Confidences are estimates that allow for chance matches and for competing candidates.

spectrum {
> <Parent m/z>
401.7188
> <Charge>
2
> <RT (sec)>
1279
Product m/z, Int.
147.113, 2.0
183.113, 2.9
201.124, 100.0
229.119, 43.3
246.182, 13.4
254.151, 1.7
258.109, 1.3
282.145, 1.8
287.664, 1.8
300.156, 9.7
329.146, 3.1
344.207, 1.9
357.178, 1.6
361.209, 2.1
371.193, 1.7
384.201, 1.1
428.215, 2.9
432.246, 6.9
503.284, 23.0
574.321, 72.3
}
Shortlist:
1. DLAAADVK (0.99)
Modified residues: none
Formula: C34H59N9O13
Monoisotopic mass: 801.4232 Da
Precursor mass error: -0.2 ppm
Intensity explained: 97%
Peak labels: y1 147.11 | a2 201.12 | b2 229.12 | y2 246.18 | AAD internal 258.11 | b3-H2O 282.15 | y6²⁺ 287.66 | b3 300.16 | AAAD internal 329.15 | y7²⁺ 344.21 | AADV internal 357.18 | y3 361.21 | b4 371.19 | y4 432.25 | y5 503.28 | y6 574.32

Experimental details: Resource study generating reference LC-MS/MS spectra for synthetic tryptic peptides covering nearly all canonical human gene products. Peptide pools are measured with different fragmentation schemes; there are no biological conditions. Sample conditions: run type: standard. Acquired with HCD fragmentation. The sample consists of synthetic peptides.